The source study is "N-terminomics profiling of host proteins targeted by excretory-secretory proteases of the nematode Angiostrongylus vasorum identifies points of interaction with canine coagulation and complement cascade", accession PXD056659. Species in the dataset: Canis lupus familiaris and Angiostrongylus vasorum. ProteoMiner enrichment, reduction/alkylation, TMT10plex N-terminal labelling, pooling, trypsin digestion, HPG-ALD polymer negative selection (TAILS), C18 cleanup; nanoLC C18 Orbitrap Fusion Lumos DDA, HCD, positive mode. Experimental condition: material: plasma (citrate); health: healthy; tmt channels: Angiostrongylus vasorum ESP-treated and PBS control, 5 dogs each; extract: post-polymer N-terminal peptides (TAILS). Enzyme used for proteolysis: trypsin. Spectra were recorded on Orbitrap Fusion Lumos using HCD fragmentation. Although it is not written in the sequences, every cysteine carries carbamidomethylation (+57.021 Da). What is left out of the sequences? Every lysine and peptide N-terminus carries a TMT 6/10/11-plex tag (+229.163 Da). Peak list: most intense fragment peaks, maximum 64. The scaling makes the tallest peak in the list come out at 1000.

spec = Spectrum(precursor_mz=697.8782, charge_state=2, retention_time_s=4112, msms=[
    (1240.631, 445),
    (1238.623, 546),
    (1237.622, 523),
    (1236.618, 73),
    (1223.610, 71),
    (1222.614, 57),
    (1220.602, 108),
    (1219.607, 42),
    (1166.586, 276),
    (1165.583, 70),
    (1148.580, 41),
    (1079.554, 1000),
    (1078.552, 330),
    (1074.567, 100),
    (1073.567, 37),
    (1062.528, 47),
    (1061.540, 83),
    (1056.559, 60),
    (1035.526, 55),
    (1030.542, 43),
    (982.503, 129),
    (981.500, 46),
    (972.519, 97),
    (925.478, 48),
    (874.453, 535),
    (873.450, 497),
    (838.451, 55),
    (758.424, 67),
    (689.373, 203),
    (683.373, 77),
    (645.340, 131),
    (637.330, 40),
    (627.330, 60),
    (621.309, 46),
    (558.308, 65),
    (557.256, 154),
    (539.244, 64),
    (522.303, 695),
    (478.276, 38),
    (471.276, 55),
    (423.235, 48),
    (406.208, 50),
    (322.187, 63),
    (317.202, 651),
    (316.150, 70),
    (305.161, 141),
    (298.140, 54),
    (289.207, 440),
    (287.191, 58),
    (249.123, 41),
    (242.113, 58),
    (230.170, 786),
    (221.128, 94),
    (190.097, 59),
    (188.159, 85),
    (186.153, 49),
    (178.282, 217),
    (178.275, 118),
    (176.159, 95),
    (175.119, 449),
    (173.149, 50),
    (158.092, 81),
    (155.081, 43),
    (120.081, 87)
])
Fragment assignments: 175.119 is y1 +R, 322.187 is y2 +F, 423.235 is y3 +T, 522.303 is y4 +V, 637.330 is y5 +D, 981.500 is y9, 1078.552 is y10 +P, 317.202 is b1 +S, 471.276 is b3 +PG, 558.308 is b4 +S, 645.340 is b5 +S, 758.424 is b6 +L, 873.450 is b7 +D, 972.519 is b8 +V, 1073.567 is b9 +T, 158.092 is y1-NH3, 305.161 is y2-NH3, 406.208 is y3-NH3, 627.330 is b5-H2O, 289.207 is a1, 155.081 is internal PG, 221.128 is internal TF-CO, 242.113 is internal PGS, 249.123 is internal TF, 298.140 is internal SLD-H2O, 316.150 is internal SLD, 557.256 is internal PGSSLD, 120.081 is Imm-F, 230.170 is cleaved tag, 874.453 is b7 isotope
Likeliest peptide: SPGSSLDVTFR, probability 0.99
Molecular formula: C58[13C]4H100N15[15N]O20 | Mass error: +1.0 ppm | Bonds covered: 10 of 10 | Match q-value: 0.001 | Protein: Complement C1s subcomponent (MASP2, A0A8C0RNY0) | Protein positions: 108-118